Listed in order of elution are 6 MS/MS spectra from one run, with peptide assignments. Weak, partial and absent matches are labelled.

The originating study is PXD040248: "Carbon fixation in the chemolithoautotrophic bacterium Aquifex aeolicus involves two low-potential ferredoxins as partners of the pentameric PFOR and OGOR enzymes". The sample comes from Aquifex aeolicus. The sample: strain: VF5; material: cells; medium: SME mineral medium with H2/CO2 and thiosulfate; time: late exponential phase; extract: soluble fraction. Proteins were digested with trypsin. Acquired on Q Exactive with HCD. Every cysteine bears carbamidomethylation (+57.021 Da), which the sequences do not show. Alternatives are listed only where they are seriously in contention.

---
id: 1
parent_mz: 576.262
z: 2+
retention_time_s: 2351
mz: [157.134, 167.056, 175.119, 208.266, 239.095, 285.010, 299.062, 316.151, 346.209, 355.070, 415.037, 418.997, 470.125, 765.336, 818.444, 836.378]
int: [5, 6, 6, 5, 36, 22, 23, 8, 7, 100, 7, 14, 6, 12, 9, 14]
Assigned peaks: 346.209 (y3), 765.336 (y6), 836.378 (y7), 316.151 (b3)
Sequence: SDLACCVAQK
Match confidence: probable
Formula: C45H78N14O17S2 | Intensity explained: 15% | Protein match: tRNA dimethylallyltransferase (miaA, O67162) | Location: 15-24

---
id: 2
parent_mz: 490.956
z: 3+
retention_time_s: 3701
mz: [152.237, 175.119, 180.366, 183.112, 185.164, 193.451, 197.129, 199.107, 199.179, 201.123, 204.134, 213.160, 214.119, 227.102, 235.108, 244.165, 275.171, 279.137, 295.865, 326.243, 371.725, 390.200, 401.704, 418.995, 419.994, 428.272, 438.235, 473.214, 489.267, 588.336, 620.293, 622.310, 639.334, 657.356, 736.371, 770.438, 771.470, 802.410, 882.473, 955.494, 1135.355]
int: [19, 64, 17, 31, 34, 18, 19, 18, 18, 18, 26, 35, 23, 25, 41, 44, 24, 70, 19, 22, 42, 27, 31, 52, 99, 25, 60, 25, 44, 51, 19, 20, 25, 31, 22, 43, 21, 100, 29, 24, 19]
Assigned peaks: 204.134 (y2), 275.171 (y3), 390.200 (y4), 489.267 (y5), 588.336 (y6), 657.356 (b6), 770.438 (b7)
Sequence: KLKGDDILVVDAGK
Match confidence: confident
Formula: C65H115N17O21 | Intensity explained: 18% | Protein match: Uncharacterized protein aq_255 (aq_255, O66616) | Location: 76-89

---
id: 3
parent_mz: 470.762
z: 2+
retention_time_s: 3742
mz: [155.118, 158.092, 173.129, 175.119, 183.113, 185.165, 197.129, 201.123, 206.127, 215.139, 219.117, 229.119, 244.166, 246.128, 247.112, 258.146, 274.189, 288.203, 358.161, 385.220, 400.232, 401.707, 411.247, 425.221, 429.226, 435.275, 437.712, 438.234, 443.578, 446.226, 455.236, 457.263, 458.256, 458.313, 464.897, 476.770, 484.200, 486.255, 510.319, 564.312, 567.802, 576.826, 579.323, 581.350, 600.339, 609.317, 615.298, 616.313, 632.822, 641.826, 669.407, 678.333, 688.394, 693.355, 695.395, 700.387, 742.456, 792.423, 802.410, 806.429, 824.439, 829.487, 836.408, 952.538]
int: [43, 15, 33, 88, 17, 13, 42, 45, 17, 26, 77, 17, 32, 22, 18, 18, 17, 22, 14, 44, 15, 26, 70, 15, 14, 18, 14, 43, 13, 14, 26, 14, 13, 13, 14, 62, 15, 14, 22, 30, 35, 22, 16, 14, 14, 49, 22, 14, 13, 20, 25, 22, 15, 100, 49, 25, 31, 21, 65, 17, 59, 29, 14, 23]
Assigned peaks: nothing assigned
Sequence: not identified
Part of the spectrum fits: KEDIEITVKENAVHVR [z=4] - 175.119 (y1), 258.146 (b2), 274.189 (y2), 411.247 (y3), 486.255 (b4), 581.350 (y5), 615.298 (b5), 695.395 (y6), 824.439 (y7), 952.538 (y8)

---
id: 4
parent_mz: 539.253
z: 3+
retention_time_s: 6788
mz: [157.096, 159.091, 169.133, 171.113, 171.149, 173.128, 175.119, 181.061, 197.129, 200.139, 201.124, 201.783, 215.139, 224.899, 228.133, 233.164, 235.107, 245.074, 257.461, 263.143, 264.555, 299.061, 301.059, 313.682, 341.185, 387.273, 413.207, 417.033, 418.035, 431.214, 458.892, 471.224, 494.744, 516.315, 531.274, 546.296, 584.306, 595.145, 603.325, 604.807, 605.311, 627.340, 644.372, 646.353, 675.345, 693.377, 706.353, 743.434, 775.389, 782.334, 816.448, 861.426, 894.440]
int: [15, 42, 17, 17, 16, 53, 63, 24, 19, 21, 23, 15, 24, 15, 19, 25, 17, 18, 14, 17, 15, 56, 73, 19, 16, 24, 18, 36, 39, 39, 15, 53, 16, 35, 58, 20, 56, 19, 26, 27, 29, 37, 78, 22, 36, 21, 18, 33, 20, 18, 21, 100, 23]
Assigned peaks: 546.296 (y4), 675.345 (y5), 861.426 (y6), 431.214 (y6(2+)), 531.274 (y8(2+)), 604.807 (y9(2+)), 245.074 (b2), 159.091 (imm. W), 605.311 (y9(2+) 13C)
Sequence: EDYFSIWENREK
Match confidence: probable
Formula: C73H102N18O24 | Intensity explained: 23% | Protein match: Uncharacterized protein (aq_644, O66885) | Location: 20-31

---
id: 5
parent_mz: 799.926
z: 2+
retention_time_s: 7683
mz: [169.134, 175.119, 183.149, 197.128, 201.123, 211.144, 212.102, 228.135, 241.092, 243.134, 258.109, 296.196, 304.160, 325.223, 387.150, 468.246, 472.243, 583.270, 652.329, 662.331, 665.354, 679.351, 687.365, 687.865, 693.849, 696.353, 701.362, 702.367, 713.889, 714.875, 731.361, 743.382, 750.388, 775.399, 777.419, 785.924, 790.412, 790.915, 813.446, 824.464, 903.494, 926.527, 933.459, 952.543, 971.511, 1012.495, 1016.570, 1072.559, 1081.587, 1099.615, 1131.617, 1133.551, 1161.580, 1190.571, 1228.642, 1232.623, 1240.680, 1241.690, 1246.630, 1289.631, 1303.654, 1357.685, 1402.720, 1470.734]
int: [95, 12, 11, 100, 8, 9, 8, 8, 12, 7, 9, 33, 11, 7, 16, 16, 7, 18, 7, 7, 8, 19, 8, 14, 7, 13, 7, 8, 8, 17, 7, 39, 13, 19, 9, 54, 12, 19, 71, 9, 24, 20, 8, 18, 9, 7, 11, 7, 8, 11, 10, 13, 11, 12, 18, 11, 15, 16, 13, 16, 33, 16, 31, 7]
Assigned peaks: nothing assigned
Sequence: no peptide assigned

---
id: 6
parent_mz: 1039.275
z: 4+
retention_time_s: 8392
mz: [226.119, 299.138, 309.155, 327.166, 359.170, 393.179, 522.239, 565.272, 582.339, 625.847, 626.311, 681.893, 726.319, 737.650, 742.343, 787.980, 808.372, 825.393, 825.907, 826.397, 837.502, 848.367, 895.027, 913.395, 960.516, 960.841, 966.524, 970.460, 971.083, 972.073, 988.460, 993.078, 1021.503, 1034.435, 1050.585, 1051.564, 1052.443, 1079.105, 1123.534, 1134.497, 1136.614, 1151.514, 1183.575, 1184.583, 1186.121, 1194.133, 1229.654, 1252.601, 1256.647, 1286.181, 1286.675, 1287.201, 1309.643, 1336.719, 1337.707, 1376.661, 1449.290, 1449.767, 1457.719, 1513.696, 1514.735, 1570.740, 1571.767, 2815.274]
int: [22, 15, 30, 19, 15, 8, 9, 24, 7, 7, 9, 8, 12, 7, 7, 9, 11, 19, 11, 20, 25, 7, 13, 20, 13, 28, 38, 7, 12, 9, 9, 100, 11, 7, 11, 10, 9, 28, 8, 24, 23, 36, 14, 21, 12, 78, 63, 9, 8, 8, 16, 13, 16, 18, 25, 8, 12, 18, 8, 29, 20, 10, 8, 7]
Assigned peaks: nothing assigned
Sequence: no confident match